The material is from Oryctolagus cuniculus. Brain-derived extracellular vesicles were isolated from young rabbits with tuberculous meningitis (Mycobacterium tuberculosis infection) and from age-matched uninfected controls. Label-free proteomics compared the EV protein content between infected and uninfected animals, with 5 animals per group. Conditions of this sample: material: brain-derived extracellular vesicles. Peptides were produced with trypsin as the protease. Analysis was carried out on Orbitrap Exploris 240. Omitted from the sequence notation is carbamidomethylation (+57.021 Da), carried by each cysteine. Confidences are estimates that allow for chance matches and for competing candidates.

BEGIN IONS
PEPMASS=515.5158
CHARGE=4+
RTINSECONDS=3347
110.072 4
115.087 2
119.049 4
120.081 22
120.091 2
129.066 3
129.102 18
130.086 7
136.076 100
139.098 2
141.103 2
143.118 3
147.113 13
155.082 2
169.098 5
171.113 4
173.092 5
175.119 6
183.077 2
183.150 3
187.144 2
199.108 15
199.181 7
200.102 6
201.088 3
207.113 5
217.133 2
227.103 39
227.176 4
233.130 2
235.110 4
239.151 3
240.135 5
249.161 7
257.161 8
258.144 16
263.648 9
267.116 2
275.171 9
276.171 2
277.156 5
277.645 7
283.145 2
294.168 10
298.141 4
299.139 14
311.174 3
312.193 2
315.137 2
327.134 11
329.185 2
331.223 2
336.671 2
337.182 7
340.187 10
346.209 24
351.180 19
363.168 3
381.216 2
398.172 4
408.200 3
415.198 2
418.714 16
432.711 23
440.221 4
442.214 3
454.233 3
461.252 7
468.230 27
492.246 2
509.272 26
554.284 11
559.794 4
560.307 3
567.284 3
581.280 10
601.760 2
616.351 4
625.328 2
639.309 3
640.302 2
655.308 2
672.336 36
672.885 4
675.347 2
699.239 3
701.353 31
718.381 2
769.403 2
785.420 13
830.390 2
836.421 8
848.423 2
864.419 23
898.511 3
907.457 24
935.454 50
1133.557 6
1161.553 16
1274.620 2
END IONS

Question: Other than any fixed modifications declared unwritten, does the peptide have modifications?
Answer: No modification to report.

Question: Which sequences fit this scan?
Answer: RHPYFYAPELLYYAQK [confident, 99%]

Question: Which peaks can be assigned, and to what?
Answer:
110.072 → Imm-H
120.081 → Imm-F
129.102 → y1-H2O
130.086 → y1-NH3
136.076 → Imm-Y
141.103 → int. AP-CO
147.113 → y1
169.098 → int. AP
199.108 → int. PE-CO
199.181 → int. LL-CO
200.102 → int. AQ
207.113 → int. YA-CO
227.103 → int. PE
227.176 → int. LL
235.110 → int. YA
249.161 → int. LY-CO
257.161 → y2-H2O
258.144 → y2-NH3
275.171 → y2
277.156 → int. LY
277.645 → b4(2+)
294.168 → b2
298.141 → int. APE
299.139 → int. YY-CO
327.134 → int. YY
329.185 → y3-NH3
336.671 → y5(2+)
340.187 → int. PEL
346.209 → y3
351.180 → b5(2+)
363.168 → int. YAQ
398.172 → int. YYA
432.711 → b6(2+)
440.221 → int. LYY
468.230 → b7(2+)
492.246 → y4-NH3
509.272 → y4
554.284 → b4
581.280 → b9(2+)
655.308 → y5-NH3
672.336 → y5
701.353 → b5
785.420 → y6
836.421 → a6
848.423 → b13-H2O(2+)
864.419 → b6
898.511 → y7
907.457 → a7
935.454 → b7
1133.557 → a9
1161.553 → b9

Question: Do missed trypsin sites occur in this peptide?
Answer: The missed-cleavage count is 1, with no cut after R1.

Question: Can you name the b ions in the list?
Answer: b2, b4, b5, b6, b7 and b9.